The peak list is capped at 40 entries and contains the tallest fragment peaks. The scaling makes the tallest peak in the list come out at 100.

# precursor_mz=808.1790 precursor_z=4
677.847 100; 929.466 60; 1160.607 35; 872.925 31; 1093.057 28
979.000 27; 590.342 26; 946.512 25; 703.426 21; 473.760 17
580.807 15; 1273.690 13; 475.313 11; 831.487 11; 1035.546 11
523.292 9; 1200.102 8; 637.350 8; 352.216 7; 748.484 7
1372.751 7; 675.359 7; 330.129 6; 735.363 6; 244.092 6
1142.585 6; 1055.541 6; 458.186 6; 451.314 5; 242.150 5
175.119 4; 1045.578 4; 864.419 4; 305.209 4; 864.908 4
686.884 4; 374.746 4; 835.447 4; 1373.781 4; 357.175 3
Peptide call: [iTRAQ8plex]-GIDIQDVDLVIQFDPPRDVDTYVHR
Probability correct: 0.99
PTMs: an iTRAQ 8-plex tag on the N-terminus
Formula: C137[13C]7H225N38[15N]O45
Theoretical neutral mass: 3228.6722 Da
Matched intensity: 83%
Bonds covered: 14 of 24
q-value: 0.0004
Organism: Phaeodactylum tricornutum
Order not fixed by the main ion series: G1-I2, Q12-F13, P15-D20, T21-H24
Peak labels:
mz,ion
175.12,y1
675.36,y5
677.85,y11++
735.36,y12++
872.93,y14++
929.47,y15++
979.00,y16++
1035.55,y17++
1093.06,y18++
1142.59,y19++
1200.10,y20++
475.31,b2
590.34,b3
703.43,b4
831.49,b5
946.51,b6
1045.58,b7
1160.61,b8
1273.69,b9
1372.75,b10
864.42,y14-NH3++
242.15,internal IQ
244.09,internal QD
330.13,internal DVD
357.18,internal DIQ
458.19,internal QDVD

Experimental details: The biological source of the sample is Phaeodactylum tricornutum. The sample: material: cells. Proteins were digested with trypsin. Data acquired on LTQ Orbitrap Velos.